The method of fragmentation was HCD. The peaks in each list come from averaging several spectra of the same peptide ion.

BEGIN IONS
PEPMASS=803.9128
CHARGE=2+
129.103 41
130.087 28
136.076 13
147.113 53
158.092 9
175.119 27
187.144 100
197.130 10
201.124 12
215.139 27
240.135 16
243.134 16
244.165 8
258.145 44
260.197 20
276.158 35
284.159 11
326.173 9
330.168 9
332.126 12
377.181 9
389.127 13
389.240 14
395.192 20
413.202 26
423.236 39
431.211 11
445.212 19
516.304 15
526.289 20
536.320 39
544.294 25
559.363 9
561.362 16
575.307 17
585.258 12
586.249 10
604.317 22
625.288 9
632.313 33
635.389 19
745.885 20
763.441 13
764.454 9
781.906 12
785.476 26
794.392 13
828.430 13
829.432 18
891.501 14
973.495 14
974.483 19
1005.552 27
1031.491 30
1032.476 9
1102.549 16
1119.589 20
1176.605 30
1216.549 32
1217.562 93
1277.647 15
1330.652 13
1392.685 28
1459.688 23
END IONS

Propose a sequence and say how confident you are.
  TIDTGNNQQVLFTR (0.99)

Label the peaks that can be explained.
158.092 is y1-NH3; 175.119 is y1; 187.144 is a2; 197.130 is b2-H2O; 215.139 is b2; 276.158 is y2; 330.168 is b3; 413.202 is b4-H2O; 423.236 is y3; 431.211 is b4; 536.320 is y4; 585.258 is b6-NH3; 635.389 is y5; 763.441 is y6; 764.454 is y6 isotope; 891.501 is y7; 1005.552 is y8; 1102.549 is y9-NH3; 1119.589 is y9; 1176.605 is y10; 1277.647 is y11; 1392.685 is y12

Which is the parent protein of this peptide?
Cell division protein YtfB (ytfB, P39310), residues 189 to 202.

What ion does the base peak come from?
Peak m/z 187.144 -> a2: the first 2 residues (TI), charge 1+, minus CO.

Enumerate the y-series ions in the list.
y1, y2, y3, y4, y5, y6, y7, y8, y9, y10, y11 and y12.

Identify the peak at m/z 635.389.
m/z: 635.389 | Ion: y5 | Description: the last 5 residues (VLFTR), charge 1+